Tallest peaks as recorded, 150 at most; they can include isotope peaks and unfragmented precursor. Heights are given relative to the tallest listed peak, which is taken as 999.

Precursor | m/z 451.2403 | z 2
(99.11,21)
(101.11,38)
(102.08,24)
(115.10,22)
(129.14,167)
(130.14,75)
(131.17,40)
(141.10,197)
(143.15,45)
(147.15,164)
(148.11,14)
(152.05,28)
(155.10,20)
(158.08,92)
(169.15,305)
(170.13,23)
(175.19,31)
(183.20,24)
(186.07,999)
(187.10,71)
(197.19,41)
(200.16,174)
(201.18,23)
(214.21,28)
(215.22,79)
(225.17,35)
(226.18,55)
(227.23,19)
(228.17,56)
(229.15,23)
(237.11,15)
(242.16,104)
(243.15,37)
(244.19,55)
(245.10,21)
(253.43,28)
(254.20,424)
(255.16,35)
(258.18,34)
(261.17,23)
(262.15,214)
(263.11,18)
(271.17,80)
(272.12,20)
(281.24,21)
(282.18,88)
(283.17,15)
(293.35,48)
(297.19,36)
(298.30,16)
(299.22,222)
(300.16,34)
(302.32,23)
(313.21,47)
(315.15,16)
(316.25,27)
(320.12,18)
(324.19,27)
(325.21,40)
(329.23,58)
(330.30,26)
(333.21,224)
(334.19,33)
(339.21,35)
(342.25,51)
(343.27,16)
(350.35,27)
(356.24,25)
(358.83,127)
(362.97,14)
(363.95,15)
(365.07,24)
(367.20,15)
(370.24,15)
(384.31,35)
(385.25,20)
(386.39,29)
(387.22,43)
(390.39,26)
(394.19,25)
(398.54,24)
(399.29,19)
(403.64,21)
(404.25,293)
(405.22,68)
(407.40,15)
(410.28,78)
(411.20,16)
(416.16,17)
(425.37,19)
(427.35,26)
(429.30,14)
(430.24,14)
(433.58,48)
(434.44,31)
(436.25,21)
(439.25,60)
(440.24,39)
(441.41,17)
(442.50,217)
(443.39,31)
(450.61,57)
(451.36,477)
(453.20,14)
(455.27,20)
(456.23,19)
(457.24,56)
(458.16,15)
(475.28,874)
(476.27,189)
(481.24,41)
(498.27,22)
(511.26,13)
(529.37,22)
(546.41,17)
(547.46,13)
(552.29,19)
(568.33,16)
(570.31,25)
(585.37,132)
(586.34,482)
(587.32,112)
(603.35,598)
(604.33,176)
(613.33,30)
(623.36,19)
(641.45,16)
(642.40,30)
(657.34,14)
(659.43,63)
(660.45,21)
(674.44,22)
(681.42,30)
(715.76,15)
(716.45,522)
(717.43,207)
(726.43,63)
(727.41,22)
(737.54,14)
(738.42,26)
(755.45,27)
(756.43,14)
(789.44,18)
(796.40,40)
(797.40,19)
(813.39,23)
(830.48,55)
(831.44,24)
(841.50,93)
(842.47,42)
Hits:
1. ANIQAAADK - 0.99
Chemical formula: C37H64N12O14 | Theoretical neutral mass: 900.4665 Da | Explained intensity: 61% | Bond coverage: 8 of 8 | Protein match: Glucanase (Ccel_0732, B8I7V4) | Measured neutral mass: 900.466 Da | Order taken from the database: none
Fragment matches: 129.14 -> y(1)-H2O; 147.15 -> y(1); 158.08 -> a(2); 169.15 -> b(2)-NH3; 186.07 -> b(2); 244.19 -> y(2)-H2O; 262.15 -> y(2); 271.17 -> a(3); 281.24 -> b(3)-H2O; 282.18 -> b(3)-NH3; 299.22 -> b(3); 333.21 -> y(3); 358.83 -> y(7) 2+; 387.22 -> y(4)-NH3; 404.25 -> y(4); 405.22 -> y(4) isotope; 410.28 -> b(4)-NH3; 411.20 -> b(4)-NH3 isotope; 427.35 -> b(4); 442.50 -> precursor-H2O 2+; 457.24 -> y(5)-H2O; 458.16 -> y(5)-H2O isotope; 475.28 -> y(5); 476.27 -> y(5) isotope; 481.24 -> b(5)-NH3; 498.27 -> b(5); 585.37 -> y(6)-H2O; 586.34 -> y(6)-NH3; 587.32 -> y(6)-NH3 isotope; 603.35 -> y(6); 604.33 -> y(6) isotope; 716.45 -> y(7); 717.43 -> y(7) isotope; 738.42 -> b(8)-NH3; 755.45 -> b(8); 756.43 -> b(8) isotope; 830.48 -> y(8); 831.44 -> y(8) isotope

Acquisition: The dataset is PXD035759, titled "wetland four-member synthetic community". Experimental condition: organism: Ruminiclostridium cellulolyticum + Desulfovibrio vulgaris + Methanospirillum hungatei + Methanosaeta concilii; strain: H10 + Hildenborough + JF-1 + GP6; material: cells (quad-culture cell pellet); medium: modified VM medium with 10 g/L cellulose. Enzyme used for proteolysis: trypsin. The fragmentation method was HCD, and the measurements were made on LTQ Orbitrap Elite. The fragment scans are low resolution (about ±0.5 m/z).